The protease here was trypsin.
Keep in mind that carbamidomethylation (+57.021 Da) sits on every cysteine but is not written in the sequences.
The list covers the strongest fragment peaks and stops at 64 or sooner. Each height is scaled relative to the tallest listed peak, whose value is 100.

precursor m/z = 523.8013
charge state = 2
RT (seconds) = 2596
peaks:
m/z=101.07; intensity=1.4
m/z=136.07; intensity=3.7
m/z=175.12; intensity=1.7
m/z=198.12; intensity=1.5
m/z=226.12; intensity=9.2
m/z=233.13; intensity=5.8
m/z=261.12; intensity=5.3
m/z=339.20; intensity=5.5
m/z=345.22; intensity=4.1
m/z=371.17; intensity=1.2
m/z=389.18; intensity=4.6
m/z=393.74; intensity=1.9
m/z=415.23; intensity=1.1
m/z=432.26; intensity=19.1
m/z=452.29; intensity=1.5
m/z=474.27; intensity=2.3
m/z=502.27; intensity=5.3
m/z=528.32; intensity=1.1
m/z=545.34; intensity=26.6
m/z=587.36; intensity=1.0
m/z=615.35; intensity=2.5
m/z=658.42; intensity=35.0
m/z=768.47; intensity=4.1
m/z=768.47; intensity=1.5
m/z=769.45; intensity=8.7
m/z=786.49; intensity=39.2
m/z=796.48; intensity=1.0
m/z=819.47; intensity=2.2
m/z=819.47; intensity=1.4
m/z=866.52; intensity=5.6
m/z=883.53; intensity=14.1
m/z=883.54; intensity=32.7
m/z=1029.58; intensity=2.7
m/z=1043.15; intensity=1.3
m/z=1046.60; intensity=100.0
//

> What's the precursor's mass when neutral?
From (m/z − 1.00728) × 2 we get 1045.588 Da.

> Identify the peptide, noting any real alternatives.
* YPQLLSGIR (confidence 99%)

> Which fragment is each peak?
immonium Q at 101.07 | immonium Y at 136.07 | y1 at 175.12 | internal-PQ-CO at 198.12 | internal-PQ at 226.12 | a2 at 233.13 | b2 at 261.12 | internal-PQL at 339.20 | y3 at 345.22 | b3-H2O at 371.17 | b3 at 389.18 | y7++ at 393.74 | y4-NH3 at 415.23 | y4 at 432.26 | a4 at 474.27 | b4 at 502.27 | y5-NH3 at 528.32 | y5 at 545.34 | b5 at 615.35 | y6 at 658.42 | y7-H2O at 768.47 | y7-NH3 at 769.45 | y7 at 786.49 | y8-NH3 at 866.52 | y8 at 883.54 | parent at 1046.60